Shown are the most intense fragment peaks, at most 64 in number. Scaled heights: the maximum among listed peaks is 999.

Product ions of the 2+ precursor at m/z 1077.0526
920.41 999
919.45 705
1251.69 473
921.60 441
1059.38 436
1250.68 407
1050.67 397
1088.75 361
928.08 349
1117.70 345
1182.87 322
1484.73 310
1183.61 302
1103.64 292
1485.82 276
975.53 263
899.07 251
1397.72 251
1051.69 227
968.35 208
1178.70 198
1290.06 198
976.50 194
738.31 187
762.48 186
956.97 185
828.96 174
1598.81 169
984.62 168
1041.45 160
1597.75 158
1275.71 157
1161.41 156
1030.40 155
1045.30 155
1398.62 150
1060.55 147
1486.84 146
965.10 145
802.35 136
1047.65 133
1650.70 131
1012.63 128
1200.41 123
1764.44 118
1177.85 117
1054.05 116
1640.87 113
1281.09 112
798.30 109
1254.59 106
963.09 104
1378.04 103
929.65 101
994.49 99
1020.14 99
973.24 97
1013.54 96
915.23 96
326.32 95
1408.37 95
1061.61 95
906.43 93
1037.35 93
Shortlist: {"VLQSQLSFFQSQEQLQSR": "90%"}
Explained intensity: 24% | Bond coverage: 6 of 17 | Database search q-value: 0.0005 | From protein: indole-3-glycerol-phosphate synthase (KP509_36G005900, A0A8T2QA55) | Location: 32-49 | Taxon: Ceratopteris richardii
Peak identities: y10 at 1250.68; b9 at 1050.67; y12 at 1484.73; y9 at 1103.64; y12 isotope at 1485.82; y8 at 975.53; y11 at 1397.72; b9 isotope at 1051.69; b10 at 1178.70; y8 isotope at 976.50; y13 isotope at 1598.81; y13 at 1597.75; y11 isotope at 1398.62

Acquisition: Source species: Ceratopteris richardii. The proteins were cleaved with trypsin. Analysis was carried out on Orbitrap Fusion. Fragment masses are of low resolution, good to about 0.5 m/z.